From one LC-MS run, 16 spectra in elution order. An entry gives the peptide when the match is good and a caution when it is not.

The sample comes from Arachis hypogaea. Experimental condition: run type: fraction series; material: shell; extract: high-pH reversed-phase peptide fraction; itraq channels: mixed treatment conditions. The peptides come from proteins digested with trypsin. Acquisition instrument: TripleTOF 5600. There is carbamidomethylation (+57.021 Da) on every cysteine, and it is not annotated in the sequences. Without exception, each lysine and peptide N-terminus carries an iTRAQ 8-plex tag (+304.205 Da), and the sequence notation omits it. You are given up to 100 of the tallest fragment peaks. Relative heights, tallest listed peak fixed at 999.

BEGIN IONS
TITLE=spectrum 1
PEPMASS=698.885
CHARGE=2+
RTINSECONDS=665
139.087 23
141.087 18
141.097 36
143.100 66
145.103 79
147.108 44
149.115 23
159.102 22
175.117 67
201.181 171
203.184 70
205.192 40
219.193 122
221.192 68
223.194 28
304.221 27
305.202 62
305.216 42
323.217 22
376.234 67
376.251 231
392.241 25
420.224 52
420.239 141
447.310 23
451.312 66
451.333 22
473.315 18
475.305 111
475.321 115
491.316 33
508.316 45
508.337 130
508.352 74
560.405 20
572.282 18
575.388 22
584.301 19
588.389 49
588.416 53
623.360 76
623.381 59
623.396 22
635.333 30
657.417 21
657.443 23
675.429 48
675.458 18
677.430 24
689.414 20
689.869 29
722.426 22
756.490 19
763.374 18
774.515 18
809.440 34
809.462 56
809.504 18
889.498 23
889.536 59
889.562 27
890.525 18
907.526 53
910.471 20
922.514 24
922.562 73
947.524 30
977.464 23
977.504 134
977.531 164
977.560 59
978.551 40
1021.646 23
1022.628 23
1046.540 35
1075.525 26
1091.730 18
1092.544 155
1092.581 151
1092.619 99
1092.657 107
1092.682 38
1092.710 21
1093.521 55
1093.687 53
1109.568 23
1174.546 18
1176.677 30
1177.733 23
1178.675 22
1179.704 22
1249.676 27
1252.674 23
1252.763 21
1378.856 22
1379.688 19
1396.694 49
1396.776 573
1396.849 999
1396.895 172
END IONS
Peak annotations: none made
Proposed peptide: no peptide assigned

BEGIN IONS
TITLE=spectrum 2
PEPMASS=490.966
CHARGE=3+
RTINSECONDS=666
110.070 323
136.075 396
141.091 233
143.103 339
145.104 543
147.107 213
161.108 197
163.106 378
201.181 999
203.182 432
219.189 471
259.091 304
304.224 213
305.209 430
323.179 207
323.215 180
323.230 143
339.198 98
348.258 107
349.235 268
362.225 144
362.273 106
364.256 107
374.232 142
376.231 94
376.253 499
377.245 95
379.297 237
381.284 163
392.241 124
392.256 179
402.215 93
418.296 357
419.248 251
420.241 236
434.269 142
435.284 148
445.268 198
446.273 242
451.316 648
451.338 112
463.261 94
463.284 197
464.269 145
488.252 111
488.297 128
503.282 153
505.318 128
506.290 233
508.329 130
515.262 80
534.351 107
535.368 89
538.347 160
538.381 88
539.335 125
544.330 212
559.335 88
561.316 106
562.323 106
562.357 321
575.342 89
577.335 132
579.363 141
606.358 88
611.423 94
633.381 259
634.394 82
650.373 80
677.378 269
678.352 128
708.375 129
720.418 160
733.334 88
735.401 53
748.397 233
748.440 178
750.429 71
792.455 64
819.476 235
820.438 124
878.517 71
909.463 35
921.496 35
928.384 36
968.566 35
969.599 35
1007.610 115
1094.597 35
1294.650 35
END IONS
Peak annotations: 451.32 (y1) | 538.35 (y2) | 419.25 (y5++) | 1007.61 (y7) | 376.25 (b1) | 463.28 (b2) | 562.36 (b3) | 633.38 (b4) | 819.48 (y5-H2O) | 445.27 (b2-H2O) | 544.33 (b3-H2O) | 348.26 (a1) | 435.28 (a2) | 534.35 (a3)
Proposed peptide: ASVAEGLSK via the M+1 peak, probability 0.98

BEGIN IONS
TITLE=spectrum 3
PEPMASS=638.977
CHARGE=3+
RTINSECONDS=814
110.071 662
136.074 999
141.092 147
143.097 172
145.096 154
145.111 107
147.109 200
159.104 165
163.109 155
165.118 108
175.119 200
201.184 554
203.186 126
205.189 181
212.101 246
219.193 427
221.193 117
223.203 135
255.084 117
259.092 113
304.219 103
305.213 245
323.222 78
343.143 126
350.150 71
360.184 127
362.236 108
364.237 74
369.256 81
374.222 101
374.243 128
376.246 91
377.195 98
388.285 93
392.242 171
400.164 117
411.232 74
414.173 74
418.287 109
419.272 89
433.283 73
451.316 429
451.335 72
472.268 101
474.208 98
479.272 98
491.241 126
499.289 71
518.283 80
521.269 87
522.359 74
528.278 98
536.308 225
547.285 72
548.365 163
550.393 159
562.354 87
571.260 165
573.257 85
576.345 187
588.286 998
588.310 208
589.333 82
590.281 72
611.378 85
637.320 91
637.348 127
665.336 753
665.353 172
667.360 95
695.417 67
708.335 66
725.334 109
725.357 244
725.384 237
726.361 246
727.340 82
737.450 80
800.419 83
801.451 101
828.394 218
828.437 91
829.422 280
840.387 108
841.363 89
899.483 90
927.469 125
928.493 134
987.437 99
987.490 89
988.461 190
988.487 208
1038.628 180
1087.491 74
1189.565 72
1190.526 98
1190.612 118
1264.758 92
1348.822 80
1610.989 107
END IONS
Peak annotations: 175.12 (y1) | 377.20 (y3) | 491.24 (y4) | 588.29 (y5) | 725.36 (y6) | 840.39 (y7) | 987.44 (y8) | 392.24 (b1) | 479.27 (b2) | 536.31 (b3) | 665.34 (b4) | 828.39 (b5) | 927.47 (b6) | 1189.57 (b8) | 474.21 (y4-NH3) | 571.26 (y5-NH3) | 708.34 (y6-NH3) | 518.28 (b3-H2O) | 343.14 (int PNM) | 110.07 (immonium H) | 136.07 (immonium Y) | 305.21 (whole tag) | 726.36 (y6 isotope)
Proposed peptide: SSGEYVFDHPNMAR via the M+1 peak, probability 0.99

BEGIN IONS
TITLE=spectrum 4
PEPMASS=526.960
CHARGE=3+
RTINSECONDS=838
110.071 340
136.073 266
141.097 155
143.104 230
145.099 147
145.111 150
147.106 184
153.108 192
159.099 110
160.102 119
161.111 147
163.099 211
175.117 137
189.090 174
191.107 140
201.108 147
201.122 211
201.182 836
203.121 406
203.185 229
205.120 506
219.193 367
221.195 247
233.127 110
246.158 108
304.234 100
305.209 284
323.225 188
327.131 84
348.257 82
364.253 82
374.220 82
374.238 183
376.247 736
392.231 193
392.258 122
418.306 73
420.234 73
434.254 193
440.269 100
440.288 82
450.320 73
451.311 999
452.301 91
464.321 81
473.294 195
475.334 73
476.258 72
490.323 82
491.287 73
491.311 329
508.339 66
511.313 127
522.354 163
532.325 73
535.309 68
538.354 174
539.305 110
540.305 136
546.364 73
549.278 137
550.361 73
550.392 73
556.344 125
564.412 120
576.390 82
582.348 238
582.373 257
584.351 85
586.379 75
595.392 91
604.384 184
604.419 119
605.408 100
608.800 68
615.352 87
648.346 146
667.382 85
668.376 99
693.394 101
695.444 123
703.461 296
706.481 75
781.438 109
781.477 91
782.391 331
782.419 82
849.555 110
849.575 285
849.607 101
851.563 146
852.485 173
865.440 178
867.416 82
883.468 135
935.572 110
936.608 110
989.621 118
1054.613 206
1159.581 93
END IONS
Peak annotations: 451.31 (y1) | 582.35 (y2) | 695.44 (y3) | 376.25 (b1) | 539.31 (b2) | 667.38 (b3) | 782.39 (b4) | 865.44 (b5-H2O) | 348.26 (a1) | 511.31 (a2) | 136.07 (immonium Y) | 305.21 (whole tag) | 540.31 (b2 isotope)
Proposed peptide: AYQDTLMK via the M+1 peak, probability 0.98

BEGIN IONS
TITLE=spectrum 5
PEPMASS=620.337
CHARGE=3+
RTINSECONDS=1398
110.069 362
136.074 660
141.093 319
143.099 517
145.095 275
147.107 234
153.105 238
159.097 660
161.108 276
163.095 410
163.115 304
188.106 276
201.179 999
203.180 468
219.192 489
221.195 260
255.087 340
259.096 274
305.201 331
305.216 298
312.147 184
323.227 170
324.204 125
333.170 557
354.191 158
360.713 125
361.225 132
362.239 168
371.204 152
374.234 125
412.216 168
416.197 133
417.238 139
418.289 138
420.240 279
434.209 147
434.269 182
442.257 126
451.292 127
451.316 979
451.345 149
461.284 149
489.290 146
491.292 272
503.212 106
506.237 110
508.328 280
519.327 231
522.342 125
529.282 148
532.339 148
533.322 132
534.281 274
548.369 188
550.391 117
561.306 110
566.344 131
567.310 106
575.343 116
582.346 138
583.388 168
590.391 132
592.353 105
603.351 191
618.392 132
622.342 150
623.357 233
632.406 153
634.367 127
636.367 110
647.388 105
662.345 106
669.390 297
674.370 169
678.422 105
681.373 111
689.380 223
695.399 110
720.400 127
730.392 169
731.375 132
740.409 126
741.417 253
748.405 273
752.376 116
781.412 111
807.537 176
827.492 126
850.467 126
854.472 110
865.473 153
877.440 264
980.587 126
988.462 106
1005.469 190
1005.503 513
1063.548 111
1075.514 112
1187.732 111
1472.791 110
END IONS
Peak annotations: 451.32 (y1) | 669.39 (y3) | 491.29 (b1) | 748.41 (b3) | 877.44 (b4) | 1005.50 (b5) | 730.39 (b3-H2O) | 731.38 (b3-NH3) | 988.46 (b5-NH3) | 720.40 (a3)
Proposed peptide: WEQEQIASMK via the M+1 peak, probability 0.60; none of these, probability 0.40

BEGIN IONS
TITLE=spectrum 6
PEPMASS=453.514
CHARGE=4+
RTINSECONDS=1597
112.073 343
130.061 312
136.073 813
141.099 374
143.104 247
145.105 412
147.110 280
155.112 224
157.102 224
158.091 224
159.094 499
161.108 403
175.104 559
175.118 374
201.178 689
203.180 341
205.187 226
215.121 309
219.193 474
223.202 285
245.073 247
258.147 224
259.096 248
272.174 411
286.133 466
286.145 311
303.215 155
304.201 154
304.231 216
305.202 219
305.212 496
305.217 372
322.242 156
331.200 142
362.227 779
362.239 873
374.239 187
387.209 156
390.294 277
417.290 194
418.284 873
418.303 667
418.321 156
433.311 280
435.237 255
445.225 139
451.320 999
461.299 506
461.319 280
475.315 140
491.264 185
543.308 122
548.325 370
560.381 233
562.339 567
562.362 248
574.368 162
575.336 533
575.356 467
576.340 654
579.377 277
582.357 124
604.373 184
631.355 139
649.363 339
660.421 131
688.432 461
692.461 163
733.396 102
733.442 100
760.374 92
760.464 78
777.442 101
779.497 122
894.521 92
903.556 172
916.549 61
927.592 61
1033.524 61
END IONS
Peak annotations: 451.32 (y1) | 579.38 (y2) | 692.46 (y3) | 779.50 (y4) | 894.52 (y5) | 362.24 (b1) | 461.30 (b2) | 688.43 (b4) | 916.55 (b6) | 433.31 (a2) | 305.21 (whole tag)
Proposed peptide: GVNIVEDSLQK via the M+1 peak, probability 0.98

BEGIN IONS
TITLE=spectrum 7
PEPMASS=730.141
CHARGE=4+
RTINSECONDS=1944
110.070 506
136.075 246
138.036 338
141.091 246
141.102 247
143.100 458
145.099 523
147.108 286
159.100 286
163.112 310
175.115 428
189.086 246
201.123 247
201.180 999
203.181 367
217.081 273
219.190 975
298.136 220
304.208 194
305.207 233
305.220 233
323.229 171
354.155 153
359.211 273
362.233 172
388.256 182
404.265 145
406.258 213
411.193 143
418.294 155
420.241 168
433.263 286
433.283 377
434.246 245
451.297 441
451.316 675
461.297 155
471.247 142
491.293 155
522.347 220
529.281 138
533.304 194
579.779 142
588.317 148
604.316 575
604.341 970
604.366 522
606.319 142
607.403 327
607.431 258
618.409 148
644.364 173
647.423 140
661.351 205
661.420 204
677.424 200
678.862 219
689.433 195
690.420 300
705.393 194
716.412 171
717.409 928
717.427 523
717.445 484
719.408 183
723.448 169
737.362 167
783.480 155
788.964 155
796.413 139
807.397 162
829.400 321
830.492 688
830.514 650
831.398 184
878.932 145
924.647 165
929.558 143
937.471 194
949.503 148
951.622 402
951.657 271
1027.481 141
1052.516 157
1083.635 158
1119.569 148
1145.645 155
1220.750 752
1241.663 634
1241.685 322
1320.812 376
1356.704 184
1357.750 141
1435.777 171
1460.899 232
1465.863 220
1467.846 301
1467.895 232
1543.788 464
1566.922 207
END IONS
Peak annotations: 607.43 (y2) | 304.21 (y2++) | 1241.69 (y8) | 1356.70 (y9) | 678.86 (y9++) | 433.26 (b1) | 604.34 (b3) | 717.43 (b4) | 830.51 (b5) | 929.56 (b6) | 1145.65 (b8) | 533.30 (y6-H2O++) | 689.43 (a4)
Proposed peptide: QGNLLVTDLDSTN[Deamidated]GTFVDDKR, probability 0.50; QGNLLVTDLDSTNGTFVDDKR via the M+1 peak, probability 0.05; none of these, probability 0.45
A deamidated peptide is hard to tell from a heavier isotope of the unmodified one.

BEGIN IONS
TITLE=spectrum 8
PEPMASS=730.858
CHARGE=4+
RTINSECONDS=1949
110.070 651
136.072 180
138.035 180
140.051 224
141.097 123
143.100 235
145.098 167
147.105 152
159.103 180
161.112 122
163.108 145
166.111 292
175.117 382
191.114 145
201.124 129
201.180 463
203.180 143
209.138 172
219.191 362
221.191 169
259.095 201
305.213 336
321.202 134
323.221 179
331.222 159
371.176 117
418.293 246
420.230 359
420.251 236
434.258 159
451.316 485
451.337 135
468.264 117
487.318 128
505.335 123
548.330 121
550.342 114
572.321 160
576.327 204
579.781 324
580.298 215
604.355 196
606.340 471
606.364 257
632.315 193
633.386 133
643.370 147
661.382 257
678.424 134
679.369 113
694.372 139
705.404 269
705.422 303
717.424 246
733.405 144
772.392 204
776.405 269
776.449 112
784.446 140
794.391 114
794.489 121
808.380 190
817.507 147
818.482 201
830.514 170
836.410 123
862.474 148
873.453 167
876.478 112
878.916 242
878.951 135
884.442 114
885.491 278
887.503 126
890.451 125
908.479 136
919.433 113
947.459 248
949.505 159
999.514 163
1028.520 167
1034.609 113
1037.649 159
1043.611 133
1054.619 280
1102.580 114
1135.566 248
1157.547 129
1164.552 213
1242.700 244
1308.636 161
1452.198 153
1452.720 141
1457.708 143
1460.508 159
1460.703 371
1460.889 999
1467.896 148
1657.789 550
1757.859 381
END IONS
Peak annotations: 175.12 (y1) | 331.22 (y2) | 166.11 (y2++) | 579.78 (y9++) | 1457.71 (y12) | 1657.79 (y14) | 878.92 (y15++) | 947.46 (y16++) | 661.38 (b3) | 776.41 (b4) | 890.45 (b5) | 1164.55 (b7) | 632.32 (b8++) | 643.37 (b3-H2O) | 505.34 (a2) | 633.39 (a3) | 1460.70 (prec++) | 110.07 (immonium H) | 305.21 (whole tag)
Proposed peptide: DLQN[Deamidated]NHHVAEIADYAVSEYN[Deamidated]RR, probability 0.75; DLQNN[Deamidated]HHVAEIADYAVSEYN[Deamidated]RR, probability 0.05; none of these, probability 0.20
The site of the modification is ambiguous.

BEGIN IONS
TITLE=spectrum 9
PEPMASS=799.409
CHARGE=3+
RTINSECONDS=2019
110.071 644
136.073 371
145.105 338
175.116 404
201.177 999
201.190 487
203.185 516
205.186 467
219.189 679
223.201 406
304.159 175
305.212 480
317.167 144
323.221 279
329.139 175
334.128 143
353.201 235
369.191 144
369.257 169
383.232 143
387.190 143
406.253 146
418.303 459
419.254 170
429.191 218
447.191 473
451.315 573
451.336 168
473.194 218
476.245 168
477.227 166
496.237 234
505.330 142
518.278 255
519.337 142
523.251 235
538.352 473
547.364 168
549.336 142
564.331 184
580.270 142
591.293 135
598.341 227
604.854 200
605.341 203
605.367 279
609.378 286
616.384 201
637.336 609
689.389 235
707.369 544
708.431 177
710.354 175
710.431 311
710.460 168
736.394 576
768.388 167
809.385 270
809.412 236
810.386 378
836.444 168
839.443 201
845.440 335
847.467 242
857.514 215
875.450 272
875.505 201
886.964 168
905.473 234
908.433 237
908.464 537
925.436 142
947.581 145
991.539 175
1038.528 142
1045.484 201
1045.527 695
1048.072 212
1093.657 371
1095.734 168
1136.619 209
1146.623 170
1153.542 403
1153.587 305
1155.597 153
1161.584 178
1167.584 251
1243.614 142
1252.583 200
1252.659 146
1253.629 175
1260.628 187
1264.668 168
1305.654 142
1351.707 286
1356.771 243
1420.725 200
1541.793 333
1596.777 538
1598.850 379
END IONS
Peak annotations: 175.12 (y1) | 637.34 (y5) | 809.39 (y7) | 908.43 (y8) | 1045.53 (y9) | 523.25 (y9++) | 925.44 (y16++) | 418.30 (b1) | 707.37 (b3) | 875.45 (b5) | 1038.53 (b6) | 1153.54 (b7) | 1351.71 (b9) | 519.34 (a2) | 847.47 (a5) | 110.07 (immonium H) | 305.21 (whole tag)
Proposed peptide: IECPAYDVVHVGN[Deamidated]GYEIR, probability 0.98

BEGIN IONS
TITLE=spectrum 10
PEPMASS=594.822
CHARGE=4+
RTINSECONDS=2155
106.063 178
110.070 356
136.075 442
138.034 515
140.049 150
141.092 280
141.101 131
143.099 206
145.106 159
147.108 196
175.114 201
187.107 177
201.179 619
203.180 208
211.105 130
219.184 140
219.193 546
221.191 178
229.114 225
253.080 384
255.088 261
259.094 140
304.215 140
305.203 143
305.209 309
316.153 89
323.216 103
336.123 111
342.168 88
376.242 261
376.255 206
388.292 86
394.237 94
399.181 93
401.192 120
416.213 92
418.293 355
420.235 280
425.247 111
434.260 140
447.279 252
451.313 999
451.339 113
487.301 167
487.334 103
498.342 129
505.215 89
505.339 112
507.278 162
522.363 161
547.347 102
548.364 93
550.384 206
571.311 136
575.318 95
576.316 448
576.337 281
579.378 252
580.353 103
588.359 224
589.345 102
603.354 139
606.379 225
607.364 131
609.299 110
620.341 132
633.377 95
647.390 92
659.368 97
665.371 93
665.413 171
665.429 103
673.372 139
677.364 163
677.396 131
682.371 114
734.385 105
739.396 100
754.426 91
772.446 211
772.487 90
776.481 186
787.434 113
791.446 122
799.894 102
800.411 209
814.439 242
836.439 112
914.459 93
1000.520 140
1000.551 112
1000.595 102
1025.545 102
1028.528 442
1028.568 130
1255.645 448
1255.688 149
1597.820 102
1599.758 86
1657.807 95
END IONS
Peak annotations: 451.31 (y1) | 550.38 (y2) | 665.41 (y3) | 420.24 (b1) | 507.28 (b2) | 677.36 (b4) | 814.44 (b5) | 1028.53 (b7) | 571.31 (b8++) | 1255.65 (b9) | 799.89 (b12++) | 647.39 (y3-H2O) | 659.37 (b4-H2O) | 110.07 (immonium H) | 305.21 (whole tag)
Proposed peptide: N[Deamidated]SLGHVDLNIDDLDVK, probability 0.99

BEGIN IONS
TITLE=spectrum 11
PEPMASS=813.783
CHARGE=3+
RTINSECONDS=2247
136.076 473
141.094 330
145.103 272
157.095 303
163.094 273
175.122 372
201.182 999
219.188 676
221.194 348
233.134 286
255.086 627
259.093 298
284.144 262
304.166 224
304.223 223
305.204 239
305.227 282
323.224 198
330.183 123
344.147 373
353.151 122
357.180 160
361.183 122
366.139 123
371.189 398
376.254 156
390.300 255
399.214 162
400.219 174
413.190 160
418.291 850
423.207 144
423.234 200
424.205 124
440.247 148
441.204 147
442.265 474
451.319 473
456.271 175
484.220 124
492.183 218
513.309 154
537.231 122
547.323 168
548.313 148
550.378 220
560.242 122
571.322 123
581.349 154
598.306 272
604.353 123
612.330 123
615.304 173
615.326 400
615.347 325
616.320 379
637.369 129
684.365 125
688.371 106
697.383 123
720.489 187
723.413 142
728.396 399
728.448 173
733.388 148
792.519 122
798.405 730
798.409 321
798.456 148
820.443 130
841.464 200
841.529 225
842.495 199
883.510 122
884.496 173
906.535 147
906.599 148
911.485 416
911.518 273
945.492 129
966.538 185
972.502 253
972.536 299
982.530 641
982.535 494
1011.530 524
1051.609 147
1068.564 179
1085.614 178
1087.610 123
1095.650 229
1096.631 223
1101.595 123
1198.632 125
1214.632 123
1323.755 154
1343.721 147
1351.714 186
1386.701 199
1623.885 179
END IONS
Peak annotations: 175.12 (y1) | 615.33 (y6) | 728.40 (y7) | 972.54 (y9) | 1085.61 (y10) | 1214.63 (y11) | 442.27 (b1) | 513.31 (b2) | 684.37 (b4) | 798.41 (b5) | 911.49 (b6) | 982.54 (b7) | 548.31 (b8++) | 598.31 (y6-NH3)
Proposed peptide: HAGNNLAIQEIMILPTGANR via the M+2 peak, probability 0.98

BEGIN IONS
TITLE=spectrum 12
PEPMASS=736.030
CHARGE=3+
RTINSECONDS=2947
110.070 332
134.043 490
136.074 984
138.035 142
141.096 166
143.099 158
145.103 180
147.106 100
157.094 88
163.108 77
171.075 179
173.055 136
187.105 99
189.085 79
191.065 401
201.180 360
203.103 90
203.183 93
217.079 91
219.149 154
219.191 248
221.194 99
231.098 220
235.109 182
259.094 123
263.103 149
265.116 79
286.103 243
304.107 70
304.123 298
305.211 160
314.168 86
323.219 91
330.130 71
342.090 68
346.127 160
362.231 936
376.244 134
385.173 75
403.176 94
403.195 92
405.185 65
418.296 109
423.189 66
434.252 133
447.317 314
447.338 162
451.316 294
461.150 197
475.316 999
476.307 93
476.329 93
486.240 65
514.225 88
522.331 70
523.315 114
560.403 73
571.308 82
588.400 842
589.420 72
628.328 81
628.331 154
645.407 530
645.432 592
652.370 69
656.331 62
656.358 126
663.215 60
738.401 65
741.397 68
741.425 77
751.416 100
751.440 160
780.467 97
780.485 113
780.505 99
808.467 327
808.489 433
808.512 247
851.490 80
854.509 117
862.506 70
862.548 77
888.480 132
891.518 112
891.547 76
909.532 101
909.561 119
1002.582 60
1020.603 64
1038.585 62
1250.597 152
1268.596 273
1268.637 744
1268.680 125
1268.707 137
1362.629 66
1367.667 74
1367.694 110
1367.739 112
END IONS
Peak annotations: 134.04 (y1) | 191.07 (y2) | 362.23 (b1) | 475.32 (b2) | 588.40 (b3) | 645.43 (b4) | 808.49 (b5) | 909.53 (b6) | 1038.59 (b7) | 1268.64 (b9) | 1367.69 (b10) | 173.06 (y2-H2O) | 891.52 (b6-H2O) | 1250.60 (b9-H2O) | 447.32 (a2) | 560.40 (a3) | 780.49 (a5) | 171.08 (int ST-H2O) | 187.11 (int VS) | 189.09 (int ST) | 203.10 (int TE-CO) | 217.08 (int TD) | 231.10 (int TE) | 235.11 (int DF-CO) | 263.10 (int DF) | 265.12 (int YT) | 314.17 (int DVV) | 330.13 (int DDV) | 461.15 (int TEDD) | 136.07 (immonium Y) | 305.21 (whole tag)
Proposed peptide: GILGYTEDDVVSTDFVGD, probability 0.99
Termini: one end was not made by the enzyme

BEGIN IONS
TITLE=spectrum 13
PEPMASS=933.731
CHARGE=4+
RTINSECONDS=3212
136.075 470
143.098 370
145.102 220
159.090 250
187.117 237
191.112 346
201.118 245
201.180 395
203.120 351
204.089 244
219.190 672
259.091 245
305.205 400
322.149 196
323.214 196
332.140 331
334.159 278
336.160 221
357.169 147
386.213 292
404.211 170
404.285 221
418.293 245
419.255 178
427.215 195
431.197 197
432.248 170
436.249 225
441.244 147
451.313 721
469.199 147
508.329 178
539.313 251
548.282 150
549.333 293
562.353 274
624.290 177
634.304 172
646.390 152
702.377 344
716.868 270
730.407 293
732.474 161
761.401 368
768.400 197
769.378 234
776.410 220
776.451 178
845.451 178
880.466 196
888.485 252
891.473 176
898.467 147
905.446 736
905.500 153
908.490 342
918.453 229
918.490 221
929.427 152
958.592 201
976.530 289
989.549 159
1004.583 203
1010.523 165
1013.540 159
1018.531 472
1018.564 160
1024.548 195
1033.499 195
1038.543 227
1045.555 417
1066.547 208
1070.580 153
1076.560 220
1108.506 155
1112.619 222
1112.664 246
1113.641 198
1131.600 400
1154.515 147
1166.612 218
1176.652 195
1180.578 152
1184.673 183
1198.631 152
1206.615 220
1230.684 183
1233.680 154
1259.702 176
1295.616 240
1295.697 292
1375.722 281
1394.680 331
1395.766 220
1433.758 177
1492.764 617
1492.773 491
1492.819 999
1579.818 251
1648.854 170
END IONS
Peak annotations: 386.21 (y4) | 1492.76 (y13) | 1076.56 (y20++) | 419.26 (b1) | 905.45 (b5) | 1018.53 (b6) | 1131.60 (b7) | 1230.68 (b8) | 716.87 (b10++) | 1579.82 (b11) | 1648.85 (b12-H2O) | 136.08 (immonium Y)
Proposed peptide: NEYGHLLVSDFSDSVASIPQENLQHFIGGPR via the M+1 peak, probability 0.55; none of these, probability 0.45

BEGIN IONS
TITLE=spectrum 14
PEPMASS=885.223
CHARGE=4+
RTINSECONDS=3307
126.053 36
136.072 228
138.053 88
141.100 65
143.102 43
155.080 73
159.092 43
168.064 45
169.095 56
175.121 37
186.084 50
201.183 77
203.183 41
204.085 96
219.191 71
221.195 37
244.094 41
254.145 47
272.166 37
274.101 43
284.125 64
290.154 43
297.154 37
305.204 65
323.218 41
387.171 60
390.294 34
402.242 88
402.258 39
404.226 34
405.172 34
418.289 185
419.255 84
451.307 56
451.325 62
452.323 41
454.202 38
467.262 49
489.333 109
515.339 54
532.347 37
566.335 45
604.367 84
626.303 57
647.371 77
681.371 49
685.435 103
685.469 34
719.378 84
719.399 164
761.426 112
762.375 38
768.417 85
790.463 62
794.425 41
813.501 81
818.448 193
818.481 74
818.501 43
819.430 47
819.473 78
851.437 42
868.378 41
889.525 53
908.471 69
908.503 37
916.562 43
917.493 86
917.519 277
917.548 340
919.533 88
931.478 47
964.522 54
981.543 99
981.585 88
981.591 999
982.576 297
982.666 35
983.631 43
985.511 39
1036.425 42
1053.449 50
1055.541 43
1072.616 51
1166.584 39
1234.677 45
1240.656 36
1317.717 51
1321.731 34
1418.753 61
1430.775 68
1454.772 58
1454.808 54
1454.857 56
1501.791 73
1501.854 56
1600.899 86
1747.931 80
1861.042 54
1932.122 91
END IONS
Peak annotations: 175.12 (y1) | 402.24 (y4) | 515.34 (y5) | 685.44 (y7) | 813.50 (y8) | 981.59 (y10) | 1454.81 (y15) | 418.29 (b1) | 489.33 (b2) | 604.37 (b3) | 719.38 (b4) | 818.45 (b5) | 917.52 (b6) | 1234.68 (b9) | 647.37 (y13-NH3++) | 790.46 (a5) | 889.53 (a6)
Proposed peptide: LAN[Deamidated]DVVPGYSFGCVNAISGESIPAQGLLGLGR via the M+1 peak, probability 0.65; none of these, probability 0.35

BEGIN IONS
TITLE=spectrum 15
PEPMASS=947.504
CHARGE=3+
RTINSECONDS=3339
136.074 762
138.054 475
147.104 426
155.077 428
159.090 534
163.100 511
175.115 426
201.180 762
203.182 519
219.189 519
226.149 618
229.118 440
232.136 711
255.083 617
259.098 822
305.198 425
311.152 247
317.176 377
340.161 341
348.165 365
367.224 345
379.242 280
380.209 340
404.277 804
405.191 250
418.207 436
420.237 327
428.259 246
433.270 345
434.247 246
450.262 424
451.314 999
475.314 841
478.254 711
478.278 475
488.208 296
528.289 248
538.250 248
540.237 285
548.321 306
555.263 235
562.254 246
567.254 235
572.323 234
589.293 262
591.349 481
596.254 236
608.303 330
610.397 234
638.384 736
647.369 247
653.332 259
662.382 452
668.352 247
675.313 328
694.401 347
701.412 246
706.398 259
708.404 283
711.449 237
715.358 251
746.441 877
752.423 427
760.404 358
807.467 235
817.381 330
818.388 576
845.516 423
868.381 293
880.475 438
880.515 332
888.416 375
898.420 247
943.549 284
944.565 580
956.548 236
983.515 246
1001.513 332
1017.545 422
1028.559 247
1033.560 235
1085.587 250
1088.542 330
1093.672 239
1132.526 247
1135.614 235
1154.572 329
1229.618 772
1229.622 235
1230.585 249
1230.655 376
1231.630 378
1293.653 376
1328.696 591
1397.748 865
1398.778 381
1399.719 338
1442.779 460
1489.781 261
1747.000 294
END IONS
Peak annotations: 232.14 (y2) | 418.21 (y4) | 817.38 (y8) | 888.42 (y9) | 1001.51 (y10) | 1088.54 (y11) | 1397.75 (y14) | 404.28 (b1) | 475.31 (b2) | 638.38 (b3) | 752.42 (b4) | 880.48 (b5) | 1229.62 (b8) | 1328.70 (b9) | 610.40 (a3) | 136.07 (immonium Y) | 818.39 (y8 isotope)
Proposed peptide: VAYNQFSDVIPVISLAGINDADGR via the M+2 peak, probability 0.99

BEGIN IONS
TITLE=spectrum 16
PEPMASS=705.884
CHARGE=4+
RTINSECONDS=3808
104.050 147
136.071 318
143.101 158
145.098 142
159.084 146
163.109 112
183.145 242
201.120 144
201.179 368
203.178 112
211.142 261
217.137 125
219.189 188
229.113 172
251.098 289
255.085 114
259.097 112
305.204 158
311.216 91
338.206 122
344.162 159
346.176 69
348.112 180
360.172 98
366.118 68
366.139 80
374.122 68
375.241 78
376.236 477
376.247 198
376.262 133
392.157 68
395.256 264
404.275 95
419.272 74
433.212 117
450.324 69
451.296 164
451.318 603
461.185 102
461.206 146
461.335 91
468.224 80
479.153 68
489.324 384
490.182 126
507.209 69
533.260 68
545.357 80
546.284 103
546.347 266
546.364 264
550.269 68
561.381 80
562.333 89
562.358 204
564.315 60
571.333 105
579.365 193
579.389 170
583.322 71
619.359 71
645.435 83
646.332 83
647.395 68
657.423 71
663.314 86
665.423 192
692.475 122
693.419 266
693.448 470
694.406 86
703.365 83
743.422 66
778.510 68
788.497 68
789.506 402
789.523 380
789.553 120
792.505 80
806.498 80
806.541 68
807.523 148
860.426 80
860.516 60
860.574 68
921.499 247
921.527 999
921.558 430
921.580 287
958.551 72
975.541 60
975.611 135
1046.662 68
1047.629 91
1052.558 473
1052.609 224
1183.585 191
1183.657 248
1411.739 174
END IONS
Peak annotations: 451.32 (y1) | 579.37 (y2) | 789.51 (y4) | 395.26 (y4++) | 376.25 (b1) | 489.32 (b2) | 546.35 (b3) | 693.42 (b4) | 806.50 (b5) | 921.53 (b6) | 1052.56 (b7) | 1183.59 (b8) | 1411.74 (b10) | 958.55 (y6-NH3) | 788.50 (b5-H2O) | 461.34 (a2) | 665.42 (a4) | 778.51 (a5) | 104.05 (immonium M)
Proposed peptide: AIGFIDMMIDYSIAN[Deamidated]APLQK, probability 0.50; AIGFIDMMIDYSIANAPLQK via the M+1 peak, probability 0.40
A deamidated peptide is hard to tell from a heavier isotope of the unmodified one.